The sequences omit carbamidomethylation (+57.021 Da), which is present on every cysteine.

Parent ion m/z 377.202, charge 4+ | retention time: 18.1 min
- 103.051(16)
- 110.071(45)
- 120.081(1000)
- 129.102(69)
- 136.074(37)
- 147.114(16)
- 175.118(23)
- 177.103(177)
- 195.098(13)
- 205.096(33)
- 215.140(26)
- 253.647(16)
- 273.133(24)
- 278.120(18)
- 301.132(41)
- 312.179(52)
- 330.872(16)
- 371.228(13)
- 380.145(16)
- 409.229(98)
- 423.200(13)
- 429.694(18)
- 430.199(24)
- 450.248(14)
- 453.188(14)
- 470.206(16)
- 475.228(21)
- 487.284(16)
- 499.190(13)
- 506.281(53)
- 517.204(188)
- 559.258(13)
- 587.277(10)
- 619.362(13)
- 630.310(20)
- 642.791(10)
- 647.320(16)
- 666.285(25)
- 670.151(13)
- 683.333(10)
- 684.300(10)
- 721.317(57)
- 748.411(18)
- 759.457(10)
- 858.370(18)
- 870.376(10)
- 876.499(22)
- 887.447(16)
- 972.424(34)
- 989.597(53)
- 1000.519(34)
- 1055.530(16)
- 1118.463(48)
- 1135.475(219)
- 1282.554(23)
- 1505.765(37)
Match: HYTDIKEIPPHR
Confidence in the match: 99%
Modifications: none
Molecular formula: C68H104N20O19
Calculated monoisotopic mass: 1504.7787 Da
Intensity explained: 26%
Backbone bonds with an ion: 9 of 11
Species: Cucumis melo
Neutral mass: 1504.779 Da
Residues whose order the peaks leave open: H1-Y2, T3-D4
Ions assigned: {"110.071": "Imm-H", "136.074": "Imm-Y", "175.118": "y1", "253.647": "y4^2", "273.133": "a2", "301.132": "b2", "312.179": "y2", "371.228": "internal IKE", "380.145": "internal YTD", "409.229": "y3", "499.190": "b4-H2O", "506.281": "y4", "517.204": "b4", "619.362": "y5", "748.411": "y6", "876.499": "y7", "989.597": "y8", "1000.519": "b8"}

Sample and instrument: The sample was sourced from Cucumis melo var. momordica. The sample: material: phloem sap extracellular vesicles. The enzyme used for digestion was trypsin. Instrument used: TripleTOF 5600.